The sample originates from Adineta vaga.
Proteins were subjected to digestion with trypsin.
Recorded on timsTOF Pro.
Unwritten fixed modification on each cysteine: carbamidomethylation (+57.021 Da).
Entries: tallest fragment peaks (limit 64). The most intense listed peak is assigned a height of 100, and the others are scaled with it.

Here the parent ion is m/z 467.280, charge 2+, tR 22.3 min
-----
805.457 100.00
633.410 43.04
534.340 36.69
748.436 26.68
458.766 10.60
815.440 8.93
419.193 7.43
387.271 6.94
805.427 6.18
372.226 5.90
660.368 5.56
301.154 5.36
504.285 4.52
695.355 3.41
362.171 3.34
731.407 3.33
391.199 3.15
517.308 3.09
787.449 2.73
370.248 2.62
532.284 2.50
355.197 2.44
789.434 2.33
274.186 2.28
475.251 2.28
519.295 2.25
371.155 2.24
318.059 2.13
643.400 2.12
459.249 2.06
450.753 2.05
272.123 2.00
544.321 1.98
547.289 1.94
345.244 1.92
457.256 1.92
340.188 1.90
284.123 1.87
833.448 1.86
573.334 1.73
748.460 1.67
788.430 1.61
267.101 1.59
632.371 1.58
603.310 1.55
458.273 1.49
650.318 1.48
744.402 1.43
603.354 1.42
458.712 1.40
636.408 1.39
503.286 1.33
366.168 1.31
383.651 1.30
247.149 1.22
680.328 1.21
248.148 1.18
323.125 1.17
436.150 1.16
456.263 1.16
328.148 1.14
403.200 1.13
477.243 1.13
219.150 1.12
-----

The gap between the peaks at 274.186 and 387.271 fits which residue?
Measured gap 113.085 versus residue mass 113.084: a match to leucine or isoleucine (L/I).

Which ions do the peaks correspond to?
274.186 y2
387.271 y3
534.340 y4
633.410 y5
748.436 y6
805.457 y7
301.154 b3
547.289 b5
660.368 b6
370.248 y3-17
517.308 y4-17
731.407 y6-17
787.449 y7-18
788.430 y7-17
284.123 b3-17
519.295 a5
458.273 precursor-18^2+
458.766 precursor-17^2+
272.123 int GDV
362.171 int DVF
419.193 int GDVF

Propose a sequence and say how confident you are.
KGDVFIVR
P(correct): 0.99
Next best: n/a